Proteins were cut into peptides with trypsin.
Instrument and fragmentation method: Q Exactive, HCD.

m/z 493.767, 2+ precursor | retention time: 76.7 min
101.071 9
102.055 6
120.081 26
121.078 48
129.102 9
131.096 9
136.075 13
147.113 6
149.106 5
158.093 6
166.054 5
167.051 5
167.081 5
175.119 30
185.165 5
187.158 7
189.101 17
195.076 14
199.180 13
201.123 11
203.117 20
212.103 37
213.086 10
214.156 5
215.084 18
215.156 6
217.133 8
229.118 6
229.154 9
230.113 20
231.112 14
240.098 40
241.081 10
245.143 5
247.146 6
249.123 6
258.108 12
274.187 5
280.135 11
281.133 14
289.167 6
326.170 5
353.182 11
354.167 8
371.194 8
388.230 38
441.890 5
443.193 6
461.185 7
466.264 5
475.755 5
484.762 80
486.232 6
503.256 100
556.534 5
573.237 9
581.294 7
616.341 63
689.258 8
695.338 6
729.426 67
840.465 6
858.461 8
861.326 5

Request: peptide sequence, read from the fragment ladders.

The uncharged mass of the precursor at m/z 493.767 (2+) is 985.519 Da.

From a start of water plus a proton (19.018), the y ions read from the C-terminal end:
y1 175.119: +156.101 = R
y2 274.187: +99.068 = V
y3 388.230: +114.043 = N
y4 503.256: +115.026 = D
y5 616.341: +113.085 = L/I
y6 729.426: +113.085 = L/I
y7 858.461: +129.035 = E
Gap between the last y ion and the whole peptide (MH+): 128.07 = Q

From the N-terminus, the b series, with one proton (1.007) as its origin:
b2 258.108: +257.101 = tentatively A + W, or C(+57.02) + P, or E + Q, order unknown
b3 371.194: +113.086 = L/I

The peptide QELIDNVR is the match, with a theoretical mass of 985.519 Da. The masses do not tell L from I, so that choice is not read from the ladders.

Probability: 0.99
Annotated peaks:
- 503.256: y_4
- 484.762: p-H2O++
- 729.426: y_6
- 616.341: y_5
- 240.098: b_2-H2O
- 388.230: y_3
- 175.119: y_1
- 230.113: a_2
- 258.108: b_2
- 201.123: int(ID-CO)
- 353.182: b_3-H2O
- 241.081: b_2-NH3
- 101.071: a_1
- 354.167: b_3-NH3
- 858.461: y_7
- 371.194: b_3
- 581.294: b_5-H2O
- 158.093: y_1-NH3
- 486.232: y_4-NH3
- 695.338: b_6-H2O
- 229.118: int(ID)
- 102.055: immonium E
- 466.264: b_4-H2O
- 274.187: y_2